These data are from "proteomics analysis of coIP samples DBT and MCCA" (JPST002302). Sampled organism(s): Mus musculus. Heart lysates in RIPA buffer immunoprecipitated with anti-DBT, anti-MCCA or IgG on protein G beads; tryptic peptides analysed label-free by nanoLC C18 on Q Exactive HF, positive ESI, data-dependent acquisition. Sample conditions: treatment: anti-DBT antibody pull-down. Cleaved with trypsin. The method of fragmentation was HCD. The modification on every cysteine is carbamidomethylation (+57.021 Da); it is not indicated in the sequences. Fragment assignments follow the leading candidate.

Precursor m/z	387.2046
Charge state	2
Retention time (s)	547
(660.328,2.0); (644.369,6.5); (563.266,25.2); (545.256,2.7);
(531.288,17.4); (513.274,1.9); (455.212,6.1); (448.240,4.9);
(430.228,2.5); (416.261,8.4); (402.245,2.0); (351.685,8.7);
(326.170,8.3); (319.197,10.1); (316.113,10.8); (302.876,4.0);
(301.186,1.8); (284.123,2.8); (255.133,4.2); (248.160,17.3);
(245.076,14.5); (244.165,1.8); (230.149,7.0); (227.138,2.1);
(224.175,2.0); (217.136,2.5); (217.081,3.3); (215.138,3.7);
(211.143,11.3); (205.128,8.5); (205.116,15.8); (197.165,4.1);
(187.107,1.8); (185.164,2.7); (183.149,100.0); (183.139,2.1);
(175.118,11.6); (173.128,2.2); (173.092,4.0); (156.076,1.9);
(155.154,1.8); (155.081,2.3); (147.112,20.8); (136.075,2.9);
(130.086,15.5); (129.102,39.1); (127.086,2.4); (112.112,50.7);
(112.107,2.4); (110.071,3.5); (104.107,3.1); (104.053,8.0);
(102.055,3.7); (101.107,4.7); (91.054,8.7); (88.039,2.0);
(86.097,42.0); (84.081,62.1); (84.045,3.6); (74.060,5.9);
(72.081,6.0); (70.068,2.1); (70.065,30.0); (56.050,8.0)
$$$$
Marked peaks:
147.112  y1 +K
248.160  y2 +T
319.197  y3 +A
448.240  y4 +E
563.266  y5 +D
211.143  b2 +[+26.0157]-AL
326.170  b3 +D
455.212  b4 +E
129.102  y1-H2O
130.086  y1-NH3
230.149  y2-H2O
301.186  y3-H2O
430.228  y4-H2O
545.256  y5-H2O
70.065  a1
183.149  a2
155.081  internal AT-H2O
173.092  internal AT
217.081  internal DE-CO
245.076  internal DE
316.113  internal DEA
74.060  immonium T
84.045  immonium E-H2O
84.081  immonium K-NH3
86.097  immonium L/I
88.039  immonium D
101.107  immonium K
102.055  immonium E
First choice: [+26.0157]-ALDEATK (0.90)
Modifications: an acetaldehyde adduct on the N-terminus
Explained intensity: 68%
Bonds covered: 5 of 6
Protein match: Medium-chain specific acyl-CoA dehydrogenase, mitochondrial (Acadm, P45952)
Location: 295-301
Observed mass: 772.395 Da